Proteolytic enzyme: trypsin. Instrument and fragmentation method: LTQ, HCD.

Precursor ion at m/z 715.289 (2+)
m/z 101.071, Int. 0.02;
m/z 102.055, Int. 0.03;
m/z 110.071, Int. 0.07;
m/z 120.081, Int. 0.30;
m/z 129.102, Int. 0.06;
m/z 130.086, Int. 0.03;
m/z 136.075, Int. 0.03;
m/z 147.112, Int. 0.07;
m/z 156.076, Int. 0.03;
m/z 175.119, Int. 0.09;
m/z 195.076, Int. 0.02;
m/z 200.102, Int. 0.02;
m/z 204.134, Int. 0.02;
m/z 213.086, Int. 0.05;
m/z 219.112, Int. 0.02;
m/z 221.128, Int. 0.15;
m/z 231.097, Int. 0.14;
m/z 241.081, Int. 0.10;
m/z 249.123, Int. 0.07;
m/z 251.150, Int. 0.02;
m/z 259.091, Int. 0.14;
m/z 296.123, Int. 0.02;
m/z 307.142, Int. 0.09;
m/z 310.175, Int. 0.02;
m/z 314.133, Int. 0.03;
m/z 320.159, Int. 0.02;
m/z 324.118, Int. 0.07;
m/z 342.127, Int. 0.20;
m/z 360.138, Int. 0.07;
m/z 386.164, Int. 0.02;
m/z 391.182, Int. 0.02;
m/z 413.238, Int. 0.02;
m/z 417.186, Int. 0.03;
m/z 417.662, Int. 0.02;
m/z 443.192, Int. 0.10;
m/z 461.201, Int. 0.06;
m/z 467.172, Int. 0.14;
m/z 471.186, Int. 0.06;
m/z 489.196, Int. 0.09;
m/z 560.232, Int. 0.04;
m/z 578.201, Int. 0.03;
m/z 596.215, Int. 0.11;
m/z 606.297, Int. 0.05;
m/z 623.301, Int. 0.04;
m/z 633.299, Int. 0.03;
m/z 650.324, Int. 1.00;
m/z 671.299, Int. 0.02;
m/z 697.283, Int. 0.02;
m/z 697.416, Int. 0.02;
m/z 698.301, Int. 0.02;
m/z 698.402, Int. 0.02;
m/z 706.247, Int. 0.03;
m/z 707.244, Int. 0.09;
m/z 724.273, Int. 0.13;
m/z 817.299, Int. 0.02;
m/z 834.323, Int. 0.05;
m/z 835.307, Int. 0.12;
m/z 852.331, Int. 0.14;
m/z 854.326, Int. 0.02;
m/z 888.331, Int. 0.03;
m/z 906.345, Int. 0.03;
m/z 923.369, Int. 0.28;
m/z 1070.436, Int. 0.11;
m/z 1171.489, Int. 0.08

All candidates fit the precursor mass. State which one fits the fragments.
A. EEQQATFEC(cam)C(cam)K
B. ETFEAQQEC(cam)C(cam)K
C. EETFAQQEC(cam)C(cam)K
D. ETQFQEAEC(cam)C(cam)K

Final answer: C, EETFAQQEC(cam)C(cam)K. The counts of b and y ions that match are 6 for A, 8 for B, 11 for C and 5 for D.

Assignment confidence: 0.99
Peak labels: imm. Q = 101.071, a1 = 102.055, imm. F = 120.081, y1-H2O = 129.102, y1-NH3 = 130.086, y1 = 147.112, int(AQ) = 200.102, int(FA) = 219.112, int(TF-CO) = 221.128, a2 = 231.097, b2-H2O = 241.081, int(TF) = 249.123, b2 = 259.091, y2 = 307.142, int(TFA) = 320.159, b3-H2O = 342.127, b3 = 360.138, int(QQE) = 386.164, y6-H2O 2+ = 417.662, y3 = 467.172, b4-H2O = 489.196, b5-H2O = 560.232, y4-H2O = 578.201, y4 = 596.215, y5-NH3 = 707.244, y5 = 724.273, y6-H2O = 834.323, y6-NH3 = 835.307, y6 = 852.331, y7-NH3 = 906.345, y7 = 923.369, y8 = 1070.436, y9 = 1171.489